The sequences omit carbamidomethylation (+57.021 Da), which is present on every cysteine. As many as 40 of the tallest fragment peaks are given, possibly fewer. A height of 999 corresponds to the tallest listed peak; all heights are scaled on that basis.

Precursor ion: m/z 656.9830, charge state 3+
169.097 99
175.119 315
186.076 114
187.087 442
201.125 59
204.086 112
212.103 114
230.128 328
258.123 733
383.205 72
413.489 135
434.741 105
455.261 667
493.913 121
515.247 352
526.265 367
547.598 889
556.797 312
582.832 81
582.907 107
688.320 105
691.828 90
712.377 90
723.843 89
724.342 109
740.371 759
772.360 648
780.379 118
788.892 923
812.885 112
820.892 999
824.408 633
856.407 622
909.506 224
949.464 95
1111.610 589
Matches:
#1 AWAPPASSM(ox)ADRSPQPQR (0.99)
Modified residues: oxidation on M9
Formula: C83H129N27O27S
Precursor mass error: -0.0 ppm
Bonds covered: 9 of 17
Protein: Synaptopodin (Synpo, Q8CC35)
Neutral mass: 1967.927 Da
Order taken from the database: S7-D11, S13-Q17
Assignments:
169.097 99 ?
175.119 315 y1
186.076 114 ?
187.087 442 ?
201.125 59 ?
204.086 112 ?
212.103 114 ?
230.128 328 a2
258.123 733 b2
383.205 72 y3-NH3
413.489 135 ?
434.741 105 y7++
455.261 667 ?
493.913 121 ?
515.247 352 ?
526.265 367 ?
547.598 889 y15+++
556.797 312 ?
582.832 81 ?
582.907 107 ?
688.320 105 y12++
691.828 90 ?
712.377 90 y6
723.843 89 y13++
724.342 109 y13++ 13C
740.371 759 y14-CH4SO++
772.360 648 y14++
780.379 118 ?
788.892 923 y15-CH4SO++
812.885 112 ?
820.892 999 y15++
824.408 633 y16-CH4SO++
856.407 622 y16++
909.506 224 ?
949.464 95 y17++
1111.610 589 ?

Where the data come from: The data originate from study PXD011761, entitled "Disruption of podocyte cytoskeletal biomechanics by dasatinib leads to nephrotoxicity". The sample under study is from Mus musculus. Sample details: strain: conditionally immortalized mouse podocyte line; material: differentiated podocytes (cultured cells); treatment: dasatinib; dose: 2 µM; time: 1 h treatment; extract: phosphotyrosine immunoprecipitation, in-gel trypsin digest. Digestion: trypsin. Spectra from Q Exactive.